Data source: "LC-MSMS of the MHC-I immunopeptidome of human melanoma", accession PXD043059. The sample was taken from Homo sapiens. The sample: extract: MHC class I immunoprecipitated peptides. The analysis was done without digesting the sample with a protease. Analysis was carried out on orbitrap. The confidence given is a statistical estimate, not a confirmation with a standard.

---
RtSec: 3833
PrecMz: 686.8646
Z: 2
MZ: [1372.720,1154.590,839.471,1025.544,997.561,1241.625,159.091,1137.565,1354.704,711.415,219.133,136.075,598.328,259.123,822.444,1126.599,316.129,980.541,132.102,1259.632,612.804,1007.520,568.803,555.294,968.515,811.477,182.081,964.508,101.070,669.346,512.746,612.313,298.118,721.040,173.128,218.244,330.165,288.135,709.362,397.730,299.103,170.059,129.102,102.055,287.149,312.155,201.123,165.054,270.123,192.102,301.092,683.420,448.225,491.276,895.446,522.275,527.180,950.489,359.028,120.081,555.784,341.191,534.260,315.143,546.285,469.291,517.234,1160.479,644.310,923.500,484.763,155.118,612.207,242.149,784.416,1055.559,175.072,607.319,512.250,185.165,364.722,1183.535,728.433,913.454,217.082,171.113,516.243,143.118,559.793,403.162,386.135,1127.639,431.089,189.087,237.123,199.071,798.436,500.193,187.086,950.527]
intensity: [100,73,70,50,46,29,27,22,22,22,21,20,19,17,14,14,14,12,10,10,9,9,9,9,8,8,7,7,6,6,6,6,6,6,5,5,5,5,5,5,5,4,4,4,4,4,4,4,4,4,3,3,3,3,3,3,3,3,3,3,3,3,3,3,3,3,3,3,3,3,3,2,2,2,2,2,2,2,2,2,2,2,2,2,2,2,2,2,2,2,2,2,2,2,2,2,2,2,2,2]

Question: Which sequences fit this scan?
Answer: SPRKEIQWESL
Posterior probability: 99%

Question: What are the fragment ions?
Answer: 132.102 y1; 219.133 y2; 534.260 y4; 341.191 b3; 469.291 b4; 598.328 b5; 711.415 b6; 839.471 b7; 1025.544 b8; 1154.590 b9; 1241.625 b10; 201.123 y2-18; 330.165 y3-18; 516.243 y4-18; 644.310 y5-18; 822.444 b7-17; 1137.565 b9-17; 568.803 b9-18^2; 612.313 b10-18^2; 612.804 b10-17^2; 683.420 a6; 811.477 a7; 997.561 a8; 1126.599 a9; 1372.720 precursor; 189.087 int. ES-28; 199.071 int. ES-18; 217.082 int. ES; 242.149 int. IQ; 287.149 int. QW-28; 288.135 int. WE-28; 298.118 int. WE-18; 315.143 int. QW; 316.129 int. WE; 403.162 int. WES; 101.070 Imm-Q; 102.055 Imm-E; 159.091 Imm-W